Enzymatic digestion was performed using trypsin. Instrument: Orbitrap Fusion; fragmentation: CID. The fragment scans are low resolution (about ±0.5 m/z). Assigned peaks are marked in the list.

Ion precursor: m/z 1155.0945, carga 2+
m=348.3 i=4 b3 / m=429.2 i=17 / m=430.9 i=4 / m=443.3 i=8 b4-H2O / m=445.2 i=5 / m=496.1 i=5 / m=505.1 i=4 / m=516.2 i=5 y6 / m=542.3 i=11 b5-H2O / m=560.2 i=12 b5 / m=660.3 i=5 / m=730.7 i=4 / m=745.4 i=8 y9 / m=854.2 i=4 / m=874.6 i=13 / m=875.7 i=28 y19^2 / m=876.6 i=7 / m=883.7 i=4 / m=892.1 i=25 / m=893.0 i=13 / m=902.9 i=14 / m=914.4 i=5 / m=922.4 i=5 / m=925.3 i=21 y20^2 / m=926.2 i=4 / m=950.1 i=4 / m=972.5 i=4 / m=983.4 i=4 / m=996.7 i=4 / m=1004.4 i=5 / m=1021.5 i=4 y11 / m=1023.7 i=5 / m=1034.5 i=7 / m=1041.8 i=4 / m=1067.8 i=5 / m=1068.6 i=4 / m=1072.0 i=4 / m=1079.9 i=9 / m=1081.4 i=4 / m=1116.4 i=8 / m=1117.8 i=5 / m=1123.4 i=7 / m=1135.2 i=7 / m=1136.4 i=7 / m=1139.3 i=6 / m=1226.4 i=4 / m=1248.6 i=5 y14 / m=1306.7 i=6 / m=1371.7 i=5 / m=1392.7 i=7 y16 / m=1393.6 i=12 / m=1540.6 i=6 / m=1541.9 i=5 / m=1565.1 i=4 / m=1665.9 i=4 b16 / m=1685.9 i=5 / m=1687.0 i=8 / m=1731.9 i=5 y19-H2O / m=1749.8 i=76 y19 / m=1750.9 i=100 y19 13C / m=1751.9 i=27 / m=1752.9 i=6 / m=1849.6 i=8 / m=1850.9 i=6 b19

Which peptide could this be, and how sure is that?
M(ox)LSIVPLM(ox)SGGGLFETGAGGSAPK
Est. probability: 99%
Other possibilities: none in contention

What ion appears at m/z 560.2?
m/z 560.2 is identified as b5, representing the first 5 residues (MLSIV), charge 1+.

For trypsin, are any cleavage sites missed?
Missed cleavages: none.